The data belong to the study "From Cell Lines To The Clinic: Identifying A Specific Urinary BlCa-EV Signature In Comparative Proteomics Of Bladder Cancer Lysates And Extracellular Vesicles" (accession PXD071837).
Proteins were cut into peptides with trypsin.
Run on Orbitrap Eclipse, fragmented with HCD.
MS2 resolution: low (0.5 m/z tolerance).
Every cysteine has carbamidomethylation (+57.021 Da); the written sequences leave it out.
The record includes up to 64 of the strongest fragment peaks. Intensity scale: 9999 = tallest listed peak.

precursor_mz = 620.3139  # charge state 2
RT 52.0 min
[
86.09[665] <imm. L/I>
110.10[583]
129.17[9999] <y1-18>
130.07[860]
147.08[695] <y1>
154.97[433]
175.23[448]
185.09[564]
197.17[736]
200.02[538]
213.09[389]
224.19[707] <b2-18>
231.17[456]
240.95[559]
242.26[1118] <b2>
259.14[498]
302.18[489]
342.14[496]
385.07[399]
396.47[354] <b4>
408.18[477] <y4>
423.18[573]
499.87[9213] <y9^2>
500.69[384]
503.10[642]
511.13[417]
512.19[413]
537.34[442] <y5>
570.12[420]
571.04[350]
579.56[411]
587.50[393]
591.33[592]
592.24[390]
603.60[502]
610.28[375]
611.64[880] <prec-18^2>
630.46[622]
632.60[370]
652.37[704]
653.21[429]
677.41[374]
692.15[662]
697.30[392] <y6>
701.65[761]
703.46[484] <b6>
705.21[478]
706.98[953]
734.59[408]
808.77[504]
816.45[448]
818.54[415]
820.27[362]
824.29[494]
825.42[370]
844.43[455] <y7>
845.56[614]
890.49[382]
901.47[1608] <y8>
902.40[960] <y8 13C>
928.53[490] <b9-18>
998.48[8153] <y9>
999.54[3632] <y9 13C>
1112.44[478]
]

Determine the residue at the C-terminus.
Lysine, K.

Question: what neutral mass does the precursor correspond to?
Computed: 1238.613 Da. Method: (m/z − 1.00728) × 2.

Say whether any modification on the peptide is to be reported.
No modifications to list.

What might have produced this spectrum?
KIPGFCEGGFK, secure

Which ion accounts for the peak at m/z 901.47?
The peak at m/z 901.47 is y8: the last 8 residues (GFCEGGFK), charge 1+.

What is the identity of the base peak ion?
That's y1-18 at m/z 129.17, in other words the last residue (K), charge 1+ after loss of water.

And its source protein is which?
Serine incorporator 3 (SERINC3, Q13530), residues 67 to 77.